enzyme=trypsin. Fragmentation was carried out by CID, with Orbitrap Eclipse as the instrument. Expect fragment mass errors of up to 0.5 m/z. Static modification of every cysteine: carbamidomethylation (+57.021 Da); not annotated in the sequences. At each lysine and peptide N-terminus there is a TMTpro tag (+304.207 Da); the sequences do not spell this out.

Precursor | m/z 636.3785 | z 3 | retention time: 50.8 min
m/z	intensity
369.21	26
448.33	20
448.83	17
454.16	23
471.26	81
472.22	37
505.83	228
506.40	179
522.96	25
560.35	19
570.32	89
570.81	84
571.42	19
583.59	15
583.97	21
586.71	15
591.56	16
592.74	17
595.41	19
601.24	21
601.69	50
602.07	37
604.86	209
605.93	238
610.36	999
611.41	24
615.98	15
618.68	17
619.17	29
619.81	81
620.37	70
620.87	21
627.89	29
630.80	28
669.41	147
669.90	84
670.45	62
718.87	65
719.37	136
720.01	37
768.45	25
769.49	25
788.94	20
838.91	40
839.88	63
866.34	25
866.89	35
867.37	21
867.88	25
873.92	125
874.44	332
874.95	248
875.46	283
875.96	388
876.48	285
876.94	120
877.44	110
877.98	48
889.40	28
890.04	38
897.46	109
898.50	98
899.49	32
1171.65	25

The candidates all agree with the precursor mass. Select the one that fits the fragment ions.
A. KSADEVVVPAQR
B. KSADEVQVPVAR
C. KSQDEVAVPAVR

A, KSADEVVVPAQR. Matches (b and y ions) = 13 for A, 11 for B and 2 for C.

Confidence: 99%
Explained peaks: 505.83 = b4 2+ | 669.41 = y6 | 719.37 = b8 2+ | 897.46 = y8 | 570.32 = y5 | 669.90 = b7 2+ | 570.81 = b5 2+ | 471.26 = y4 | 619.81 = b6 2+ | 369.21 = b1 2+ | 768.45 = y7 | 448.33 = b3 2+